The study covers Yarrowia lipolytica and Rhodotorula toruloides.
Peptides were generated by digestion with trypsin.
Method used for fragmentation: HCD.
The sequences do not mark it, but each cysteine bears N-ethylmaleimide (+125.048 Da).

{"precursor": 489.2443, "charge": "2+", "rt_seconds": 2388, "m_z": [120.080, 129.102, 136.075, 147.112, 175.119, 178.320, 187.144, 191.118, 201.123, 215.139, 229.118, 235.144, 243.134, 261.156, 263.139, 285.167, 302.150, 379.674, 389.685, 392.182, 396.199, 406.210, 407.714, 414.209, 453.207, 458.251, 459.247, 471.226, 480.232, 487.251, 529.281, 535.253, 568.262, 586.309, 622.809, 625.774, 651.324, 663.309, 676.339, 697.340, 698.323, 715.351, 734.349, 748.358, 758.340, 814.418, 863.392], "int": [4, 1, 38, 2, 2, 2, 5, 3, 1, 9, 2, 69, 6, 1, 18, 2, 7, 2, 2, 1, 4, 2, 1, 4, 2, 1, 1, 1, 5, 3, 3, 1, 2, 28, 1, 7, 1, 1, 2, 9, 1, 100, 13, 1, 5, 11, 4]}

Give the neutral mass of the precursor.
The value is 976.474 Da, the product of (m/z − 1.00728) and 2.

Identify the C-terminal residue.
Tryptophan, written W.

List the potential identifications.
YVEGARPW
Assignment confidence: 99%
Other candidates: nothing close

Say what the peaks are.
immonium Y 136.075
internal-VE-CO 201.123
internal-VE 229.118
a2 235.144
b2 263.139
internal-GAR 285.167
y2 302.150
b3 392.182
y7 2+ 407.714
internal-EGAR 414.209
y3 458.251
y5 586.309
b6 676.339
y6-H2O 697.340
y6-NH3 698.323
y6 715.351
y7 814.418

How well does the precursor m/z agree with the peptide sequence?
m/z calculated: 489.2456. Resulting error: -2.7 ppm.